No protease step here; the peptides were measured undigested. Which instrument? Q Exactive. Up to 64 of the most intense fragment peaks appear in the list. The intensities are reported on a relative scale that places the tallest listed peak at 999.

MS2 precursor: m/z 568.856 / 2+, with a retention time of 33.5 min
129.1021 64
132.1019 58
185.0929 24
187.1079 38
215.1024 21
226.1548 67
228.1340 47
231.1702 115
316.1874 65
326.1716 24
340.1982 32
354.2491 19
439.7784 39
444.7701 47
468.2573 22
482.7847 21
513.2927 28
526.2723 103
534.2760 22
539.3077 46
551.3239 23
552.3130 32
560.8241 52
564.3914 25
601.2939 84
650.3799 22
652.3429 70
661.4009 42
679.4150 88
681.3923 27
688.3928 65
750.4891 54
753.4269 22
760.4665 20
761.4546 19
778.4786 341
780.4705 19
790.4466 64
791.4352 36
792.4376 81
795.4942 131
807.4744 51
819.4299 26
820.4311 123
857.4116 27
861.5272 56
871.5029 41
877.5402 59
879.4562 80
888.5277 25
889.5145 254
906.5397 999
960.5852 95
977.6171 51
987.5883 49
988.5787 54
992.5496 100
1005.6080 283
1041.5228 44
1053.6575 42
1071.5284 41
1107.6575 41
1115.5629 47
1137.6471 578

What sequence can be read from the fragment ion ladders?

The precursor at m/z 568.856 with charge 2+ has a neutral mass of 1135.697 Da.

The b ions, taken from the N-terminus, build up from a proton (1.007):
b2 226.1548: +225.1475 = tentatively K + P, order unknown
b3 354.2491: +128.0943 = K
b5 564.3914: +210.1423 = tentatively L/I + P, order unknown
b6 679.4150: +115.0236 = D
b7 778.4786: +99.0636 = V
b8 906.5397: +128.0611 = Q
b9 1005.6080: +99.0683 = V
Last b ion to whole peptide (MH+, less water): 113.09 = L/I

Result: <gap 225.1475>K<gap 210.1423>DVQVL, incomplete where a mass is shown. I and L are not distinguished.

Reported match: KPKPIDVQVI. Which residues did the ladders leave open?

225.1475 Da is KP, whose residues add up to 225.148.
210.1423 Da is PI, whose residues add up to 210.137.
Calculated mass 1135.696 Da; observed 1135.697 Da.

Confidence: 99%
Interpreted peaks: 132.1019: y1; 231.1702: y2; 226.1548: b2; 354.2491: b3; 564.3914: b5; 679.4150: b6; 778.4786: b7; 906.5397: b8; 1005.6080: b9; 661.4009: b6-H2O; 760.4665: b7-H2O; 761.4546: b7-NH3; 888.5277: b8-H2O; 889.5145: b8-NH3; 444.7701: b8-H2O++; 988.5787: b9-NH3; 750.4891: a7; 977.6171: a9; 187.1079: internal DV-CO; 215.1024: internal DV; 228.1340: internal VQ; 326.1716: internal PID